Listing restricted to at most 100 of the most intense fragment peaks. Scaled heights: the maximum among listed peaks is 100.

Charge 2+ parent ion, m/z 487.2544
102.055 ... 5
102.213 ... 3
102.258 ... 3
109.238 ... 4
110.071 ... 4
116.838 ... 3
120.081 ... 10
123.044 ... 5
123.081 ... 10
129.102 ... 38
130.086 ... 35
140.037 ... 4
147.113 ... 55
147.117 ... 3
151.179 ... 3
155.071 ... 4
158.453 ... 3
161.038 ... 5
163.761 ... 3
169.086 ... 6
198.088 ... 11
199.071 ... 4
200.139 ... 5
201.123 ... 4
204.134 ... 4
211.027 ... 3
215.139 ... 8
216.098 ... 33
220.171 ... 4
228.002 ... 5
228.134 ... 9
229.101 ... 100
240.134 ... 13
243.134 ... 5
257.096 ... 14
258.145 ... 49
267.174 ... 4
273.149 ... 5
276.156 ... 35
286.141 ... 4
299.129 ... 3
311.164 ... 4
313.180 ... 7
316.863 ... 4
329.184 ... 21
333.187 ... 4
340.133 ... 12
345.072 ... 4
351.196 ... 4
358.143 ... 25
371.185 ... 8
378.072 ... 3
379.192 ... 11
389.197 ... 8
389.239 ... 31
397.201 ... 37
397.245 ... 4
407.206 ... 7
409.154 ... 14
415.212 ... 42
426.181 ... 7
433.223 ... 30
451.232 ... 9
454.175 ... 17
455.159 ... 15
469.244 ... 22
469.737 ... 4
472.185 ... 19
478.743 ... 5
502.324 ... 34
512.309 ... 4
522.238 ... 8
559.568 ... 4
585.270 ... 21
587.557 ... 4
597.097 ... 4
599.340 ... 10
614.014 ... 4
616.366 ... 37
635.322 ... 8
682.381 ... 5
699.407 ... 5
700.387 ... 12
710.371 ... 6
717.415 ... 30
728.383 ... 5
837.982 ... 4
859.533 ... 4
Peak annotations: y1 at 147.113, y2 at 276.156, y3 at 389.239, y4 at 502.324, y5 at 616.366, y6 at 717.415, b2 at 257.096, b3 at 358.143, b4 at 472.185, b5 at 585.270, y1-H2O at 129.102, y1-NH3 at 130.086, y2-H2O at 258.145, y5-NH3 at 599.340, y6-H2O at 699.407, y6-NH3 at 700.387, b3-H2O at 340.133, b4-H2O at 454.175, b4-NH3 at 455.159, a2 at 229.101, precursor-NH3++ at 478.743, internal TN-H2O at 198.088, internal NL-CO at 200.139, internal LT at 215.139, internal TN at 216.098, internal NL at 228.134, internal IE at 243.134, internal LTN at 329.184, imm E at 102.055
Candidates:
1) C(pyrocam)LTNLIEK | 0.75
2) other | 0.25
Measured neutral mass: 972.494 Da

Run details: Sample from Mus musculus. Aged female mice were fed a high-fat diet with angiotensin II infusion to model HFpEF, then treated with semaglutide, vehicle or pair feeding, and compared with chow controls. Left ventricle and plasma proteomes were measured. Conditions of this sample: material: blood plasma. Enzymatic digestion was performed using trypsin. MS/MS fragmentation: HCD.